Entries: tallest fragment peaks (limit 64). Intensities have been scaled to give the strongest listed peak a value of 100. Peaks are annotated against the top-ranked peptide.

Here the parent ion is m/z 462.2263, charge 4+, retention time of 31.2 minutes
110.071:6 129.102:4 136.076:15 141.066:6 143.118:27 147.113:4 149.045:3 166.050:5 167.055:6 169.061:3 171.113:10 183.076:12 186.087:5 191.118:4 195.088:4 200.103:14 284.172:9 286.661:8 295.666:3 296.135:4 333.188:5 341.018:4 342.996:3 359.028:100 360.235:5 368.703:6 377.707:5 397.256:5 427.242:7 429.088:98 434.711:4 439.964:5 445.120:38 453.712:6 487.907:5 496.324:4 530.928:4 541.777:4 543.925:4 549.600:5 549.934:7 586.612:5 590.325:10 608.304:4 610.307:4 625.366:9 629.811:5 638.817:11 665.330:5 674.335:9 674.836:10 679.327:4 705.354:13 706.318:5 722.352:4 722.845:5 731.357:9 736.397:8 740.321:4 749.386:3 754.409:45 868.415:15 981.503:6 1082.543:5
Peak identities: y1 +K = 147.113, y3 +GR = 360.235, y5 +ET = 590.325, y5^2 = 295.666, y6 +D = 705.354, y7 +Y = 868.415, y7^2 = 434.711, y8 +I = 981.503, y9 +T = 1082.543, y9^2 = 541.777, y10^2 +H = 610.307, y11^2 +G = 638.817, y12^2 +A = 674.335, y13^2 +N = 731.357, y13^3 = 487.907, y16^3 +GGA = 549.600, b2 +AQ = 200.103, y1-18 = 129.102, y5-18^2 = 286.661, y11-18^2 = 629.811, y12-18^2 = 665.330, y13-18^2 = 722.352, y13-17^2 = 722.845, b2-17 = 183.076, b4-18 = 296.135, int. GGA = 186.087, imm. H = 110.071, imm. Y = 136.076, y16^3 iso1 = 549.934, y12^2 iso1 = 674.836
Ranking: {"AQGGANAGHTIYDETGRK": "99%"}
PTMs: none; Theoretical neutral mass: 1844.8765 Da; Matched intensity: 32%; Backbone bonds with an ion: 12 of 17; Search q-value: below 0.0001; Source protein: Adenylosuccinate synthetase, chloroplastic (PURA, A8IW34); Position in protein: 65-82; Organism: Chlamydomonas reinhardtii

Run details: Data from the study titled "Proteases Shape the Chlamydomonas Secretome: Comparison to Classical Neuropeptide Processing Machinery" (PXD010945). This one is from Chlamydomonas reinhardtii. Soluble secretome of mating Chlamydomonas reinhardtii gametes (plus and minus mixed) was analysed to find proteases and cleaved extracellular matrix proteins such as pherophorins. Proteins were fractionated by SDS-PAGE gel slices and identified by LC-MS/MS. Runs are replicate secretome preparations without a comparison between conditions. Sample details: material: soluble secretome of mating gametes; extract: SDS-PAGE gel slice, tryptic digest. Digested with trypsin. Source instrument: Orbitrap Fusion.